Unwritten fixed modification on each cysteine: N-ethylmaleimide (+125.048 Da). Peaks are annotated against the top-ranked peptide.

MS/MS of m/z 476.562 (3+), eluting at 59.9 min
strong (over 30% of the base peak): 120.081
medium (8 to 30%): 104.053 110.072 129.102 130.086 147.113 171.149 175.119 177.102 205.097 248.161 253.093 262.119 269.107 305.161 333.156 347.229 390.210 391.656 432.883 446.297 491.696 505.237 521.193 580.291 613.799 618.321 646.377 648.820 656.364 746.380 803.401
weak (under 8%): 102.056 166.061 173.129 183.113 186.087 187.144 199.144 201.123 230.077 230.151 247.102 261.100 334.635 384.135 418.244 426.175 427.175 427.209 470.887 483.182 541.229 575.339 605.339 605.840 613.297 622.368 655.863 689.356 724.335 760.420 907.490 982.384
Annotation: 102.056 imm. E, 104.053 imm. M, 110.072 imm. H, 120.081 imm. F, 129.102 y1-H2O, 130.086 y1-NH3, 147.113 y1, 171.149 int. VV-CO, 173.129 int. VT-CO, 183.113 int. VT-H2O, 186.087 int. NA, 199.144 int. VV, 201.123 int. VT, 230.151 y2-H2O, 248.161 y2, 253.093 int. HD, 261.100 b4^2+, 269.107 b2, 334.635 b5^2+, 347.229 y3, 384.135 b3, 391.656 b6^2+, 427.175 b7^2+, 432.883 y11^3+, 446.297 y4, 470.887 precursor-NH3^3+, 483.182 b8-NH3^2+, 491.696 b8^2+, 521.193 b4, 541.229 b9^2+, 575.339 y5, 580.291 y10^2+, 646.377 y6, 648.820 y11^2+, 760.420 y7, 907.490 y8, 982.384 b8
Suggested sequence: MHDHFNAEVVTK (prob. 0.99)
Modified residues: none; Chemical formula: C62H94N18O19S; Calculated mass: 1426.6663 Da; Intensity explained: 60%; Species: Drosophila melanogaster; Observed mass: 1426.664 Da
Further peaks fit a co-eluting peptide: FGGALDGSAR [z=2] - 175.119 y1, 205.097 b2, 262.119 b3, 333.156 b4, 390.210 y4, 505.237 y5, 618.321 y6, 689.356 y7, 746.380 y8, 803.401 y9

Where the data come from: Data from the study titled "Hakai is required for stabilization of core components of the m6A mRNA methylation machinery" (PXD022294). The sample was obtained from Drosophila melanogaster. Sample details: strain: S2R+; material: cells; genotype: control knockdown (lacZ dsRNA). Peptides were generated by digestion with trypsin. The mass spectrometer used was Q Exactive Plus, with HCD as the fragmentation method.